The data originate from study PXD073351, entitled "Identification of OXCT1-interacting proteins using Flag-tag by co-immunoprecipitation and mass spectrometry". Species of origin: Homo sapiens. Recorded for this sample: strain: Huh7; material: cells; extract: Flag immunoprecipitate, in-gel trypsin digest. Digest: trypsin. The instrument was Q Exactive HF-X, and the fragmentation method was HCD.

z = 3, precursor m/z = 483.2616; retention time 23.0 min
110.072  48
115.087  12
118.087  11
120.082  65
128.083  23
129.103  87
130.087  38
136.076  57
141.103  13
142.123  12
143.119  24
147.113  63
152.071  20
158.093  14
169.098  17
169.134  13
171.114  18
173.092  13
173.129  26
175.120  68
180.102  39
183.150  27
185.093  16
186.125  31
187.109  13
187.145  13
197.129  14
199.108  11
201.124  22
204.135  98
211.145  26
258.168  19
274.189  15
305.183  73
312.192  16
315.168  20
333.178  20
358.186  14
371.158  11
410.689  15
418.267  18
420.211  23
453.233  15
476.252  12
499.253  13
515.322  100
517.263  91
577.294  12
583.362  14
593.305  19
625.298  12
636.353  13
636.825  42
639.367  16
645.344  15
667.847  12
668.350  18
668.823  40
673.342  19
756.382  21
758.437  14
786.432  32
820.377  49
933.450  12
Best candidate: IMEK[+57.0215]C[+57.0215]TLPLTGK
Confidence: low, 40%
Alternatives: IME[+57.0215]KC[+57.0215]TLPLTGK - very low, 15%; [+57.0215]-IMEKC[+57.0215]TLPLTGK - very low, 15%
These differ only in where the modification sits.
Measured neutral mass: 1446.763 Da
Annotation, taking the likeliest candidate: {"129.103": "y1-18", "130.087": "y1-17", "147.113": "y1", "186.125": "y2-18", "187.109": "y2-17", "201.124": "y4-17^2+", "204.135": "y2", "258.168": "y5^2+", "305.183": "y3", "312.192": "internal-TLP", "410.689": "b6^2+", "418.267": "y4", "515.322": "y5", "667.847": "y11^2+", "668.350": "y11^2+ iso1", "820.377": "b6", "933.450": "b7"}